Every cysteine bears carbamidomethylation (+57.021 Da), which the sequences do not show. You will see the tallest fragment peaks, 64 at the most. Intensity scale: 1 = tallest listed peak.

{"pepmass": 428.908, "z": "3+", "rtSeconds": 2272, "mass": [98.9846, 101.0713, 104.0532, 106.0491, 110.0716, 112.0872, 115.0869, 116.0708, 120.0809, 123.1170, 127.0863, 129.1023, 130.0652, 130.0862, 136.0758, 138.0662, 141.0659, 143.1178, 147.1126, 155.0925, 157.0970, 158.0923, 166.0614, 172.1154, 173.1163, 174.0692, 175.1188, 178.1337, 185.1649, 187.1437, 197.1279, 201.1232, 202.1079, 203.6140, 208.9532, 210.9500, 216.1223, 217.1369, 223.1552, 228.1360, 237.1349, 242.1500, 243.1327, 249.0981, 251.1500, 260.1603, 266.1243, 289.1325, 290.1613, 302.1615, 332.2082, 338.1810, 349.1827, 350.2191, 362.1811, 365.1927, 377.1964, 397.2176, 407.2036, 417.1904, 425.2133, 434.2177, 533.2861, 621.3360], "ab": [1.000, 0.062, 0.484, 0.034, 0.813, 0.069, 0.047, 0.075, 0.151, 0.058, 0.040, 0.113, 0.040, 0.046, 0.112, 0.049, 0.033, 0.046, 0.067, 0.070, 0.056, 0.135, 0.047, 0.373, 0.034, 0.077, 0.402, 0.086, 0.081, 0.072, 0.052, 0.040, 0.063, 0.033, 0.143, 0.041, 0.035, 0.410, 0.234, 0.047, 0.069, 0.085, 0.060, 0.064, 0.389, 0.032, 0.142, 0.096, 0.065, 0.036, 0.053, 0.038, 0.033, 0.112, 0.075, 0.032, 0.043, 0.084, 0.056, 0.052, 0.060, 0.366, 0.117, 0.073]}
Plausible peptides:
#1 HLSSLTLVGAMR (confident, 99%)
Modified residues: none
Calculated monoisotopic mass: 1283.7020 Da
Backbone bonds with an ion: 7 of 11
Species: Homo sapiens
Observed mass: 1283.702 Da
Order taken from the database: H1-L2, L5-L7, A10-M11
Peak annotations:
y1	175.1188
y3	377.1964
y4	434.2177
y5	533.2861
b2	251.1500
b3	338.1810
b4	425.2133
y1-NH3	158.0923
y2-NH3	289.1325
y4-NH3	417.1904
b4-H2O	407.2036
b6-H2O	621.3360
a2	223.1552
a4	397.2176
int(VG-CO)	129.1023
int(VG)	157.0970
int(LS)	201.1232
int(VGA)	228.1360
M immonium	104.0532
H immonium	110.0716
R-NH3 immonium	112.0872

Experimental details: The sample derives from Homo sapiens. Recorded for this sample: material: urinary exosomes. The protease here was trypsin. MS/MS fragmentation: HCD.